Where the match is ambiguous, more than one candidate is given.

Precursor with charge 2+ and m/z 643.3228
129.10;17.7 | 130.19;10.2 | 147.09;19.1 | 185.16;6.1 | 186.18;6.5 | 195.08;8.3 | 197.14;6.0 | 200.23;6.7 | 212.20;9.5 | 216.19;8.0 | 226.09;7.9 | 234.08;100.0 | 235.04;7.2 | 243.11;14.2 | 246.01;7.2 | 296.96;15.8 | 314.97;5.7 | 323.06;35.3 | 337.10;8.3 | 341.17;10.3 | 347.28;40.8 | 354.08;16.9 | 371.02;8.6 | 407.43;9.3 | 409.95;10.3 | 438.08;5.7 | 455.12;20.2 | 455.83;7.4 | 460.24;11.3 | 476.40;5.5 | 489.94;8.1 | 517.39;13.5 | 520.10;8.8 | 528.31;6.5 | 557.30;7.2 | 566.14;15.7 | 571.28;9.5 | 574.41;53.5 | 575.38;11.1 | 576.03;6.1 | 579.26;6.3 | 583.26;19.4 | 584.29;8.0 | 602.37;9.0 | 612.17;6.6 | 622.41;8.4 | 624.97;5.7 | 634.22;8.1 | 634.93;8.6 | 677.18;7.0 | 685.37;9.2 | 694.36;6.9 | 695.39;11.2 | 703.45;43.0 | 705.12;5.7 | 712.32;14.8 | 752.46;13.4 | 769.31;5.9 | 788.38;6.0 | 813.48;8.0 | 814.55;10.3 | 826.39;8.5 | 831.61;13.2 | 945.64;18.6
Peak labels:
m/z 147.09: y1 +K
m/z 234.08: y2 +S
m/z 347.28: y3 +I
m/z 460.24: y4 +I
m/z 517.39: y5 +G
m/z 574.41: y6 +G
m/z 703.45: y7 +E
m/z 831.61: y8 +Q
m/z 945.64: y9 +N
m/z 341.17: b3 +[Gln->pyro-Glu]-QTQ
m/z 455.12: b4 +N
m/z 583.26: b5 +Q
m/z 712.32: b6 +E
m/z 769.31: b7 +G
m/z 826.39: b8 +G
m/z 129.10: y1-18
m/z 216.19: y2-18
m/z 557.30: y6-17
m/z 685.37: y7-18
m/z 813.48: y8-18
m/z 528.31: y10-18^2+
m/z 195.08: b2-18
m/z 323.06: b3-18
m/z 438.08: b4-17
m/z 694.36: b6-18
m/z 185.16: a2
m/z 634.22: parent-18^2+
m/z 575.38: y6 13C
m/z 584.29: b5 13C
Sequences that fit:
- [Gln->pyro-Glu]-QTQNQEGGIISK (prob. 99%)
Mods: cyclisation to pyroglutamate on the N-terminus
Monoisotopic mass: 1284.6310 Da
Precursor mass error: +0.0 ppm
Bonds covered: 9 of 11
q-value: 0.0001
Protein match: Large ribosomal subunit protein uL24 (rplX, A9W4S9)
Observed mass: 1284.631 Da

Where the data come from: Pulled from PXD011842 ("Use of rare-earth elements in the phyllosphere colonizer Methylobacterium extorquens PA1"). The sample material stems from Methylorubrum extorquens PA1. Sample details: strain: PA1; material: bacterial cells; setting: in planta (Arabidopsis thaliana phyllosphere). Proteins were digested with trypsin. Fragmentation: HCD; instrument: Orbitrap Fusion. MS2 resolution: low (0.5 m/z tolerance).